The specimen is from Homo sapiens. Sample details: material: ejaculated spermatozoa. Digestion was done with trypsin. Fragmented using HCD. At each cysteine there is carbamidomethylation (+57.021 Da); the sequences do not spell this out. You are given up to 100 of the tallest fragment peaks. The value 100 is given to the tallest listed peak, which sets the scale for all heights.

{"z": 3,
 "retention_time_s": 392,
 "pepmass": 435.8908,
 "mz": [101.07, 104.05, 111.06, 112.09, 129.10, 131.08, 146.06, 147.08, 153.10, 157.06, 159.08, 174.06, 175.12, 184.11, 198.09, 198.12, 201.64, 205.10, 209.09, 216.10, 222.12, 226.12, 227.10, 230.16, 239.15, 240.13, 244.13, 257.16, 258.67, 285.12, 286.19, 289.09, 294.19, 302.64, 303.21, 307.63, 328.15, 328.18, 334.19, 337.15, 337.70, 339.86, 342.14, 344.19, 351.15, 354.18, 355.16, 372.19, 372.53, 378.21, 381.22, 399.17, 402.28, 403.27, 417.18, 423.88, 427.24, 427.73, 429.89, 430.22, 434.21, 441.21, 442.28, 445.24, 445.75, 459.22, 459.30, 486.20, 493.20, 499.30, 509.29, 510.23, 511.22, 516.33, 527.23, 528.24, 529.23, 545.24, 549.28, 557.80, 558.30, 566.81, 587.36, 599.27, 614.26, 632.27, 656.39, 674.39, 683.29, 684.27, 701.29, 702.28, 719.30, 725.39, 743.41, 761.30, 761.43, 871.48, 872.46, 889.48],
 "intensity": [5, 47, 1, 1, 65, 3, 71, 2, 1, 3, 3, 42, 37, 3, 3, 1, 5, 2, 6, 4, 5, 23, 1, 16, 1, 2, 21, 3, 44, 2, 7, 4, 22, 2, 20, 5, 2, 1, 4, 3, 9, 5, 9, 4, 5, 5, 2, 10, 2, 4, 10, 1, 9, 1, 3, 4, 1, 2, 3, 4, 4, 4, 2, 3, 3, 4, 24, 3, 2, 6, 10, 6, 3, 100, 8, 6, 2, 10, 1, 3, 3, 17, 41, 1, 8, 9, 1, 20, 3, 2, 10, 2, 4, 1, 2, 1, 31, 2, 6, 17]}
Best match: (+42.01)-MDKQSSAGGVKR
Match confidence: confident, 99%
Mods: acetylation on the N-terminus; Calculated monoisotopic mass: 1304.6507 Da; Matched intensity: 80%; Bond coverage: 11 of 11; Precursor neutral mass: 1304.651 Da; Residues whose order the peaks leave open: none
Labelled peaks: {"175.12": "y1", "303.21": "y2", "402.28": "y3", "201.64": "y3++", "459.30": "y4", "230.16": "y4++", "516.33": "y5", "258.67": "y5++", "587.36": "y6", "294.19": "y6++", "674.39": "y7", "337.70": "y7++", "761.43": "y8", "381.22": "y8++", "889.48": "y9", "445.24": "y9++", "509.29": "y10++", "339.86": "y10+++", "566.81": "y11++", "378.21": "y11+++", "174.06": "b1", "289.09": "b2", "417.18": "b3", "209.09": "b3++", "545.24": "b4", "632.27": "b5", "719.30": "b6", "286.19": "y2-NH3", "442.28": "y4-NH3", "499.30": "y5-NH3", "656.39": "y7-H2O", "743.41": "y8-H2O", "871.48": "y9-H2O", "872.46": "y9-NH3", "557.80": "y11-H2O++", "558.30": "y11-NH3++", "399.17": "b3-H2O", "527.23": "b4-H2O", "614.26": "b5-H2O", "307.63": "b5-H2O++", "701.29": "b6-H2O", "351.15": "b6-H2O++", "146.06": "a1", "429.89": "p-H2O+++", "430.22": "p-NH3+++", "131.08": "int SA-CO", "159.08": "int SA", "198.09": "int QS-H2O", "216.10": "int QS", "244.13": "int DK", "257.16": "int KQ", "344.19": "int KQS", "372.19": "int DKQ", "459.22": "int DKQS", "101.07": "imm Q", "104.05": "imm M", "112.09": "imm R-NH3", "445.75": "y9++ iso1"}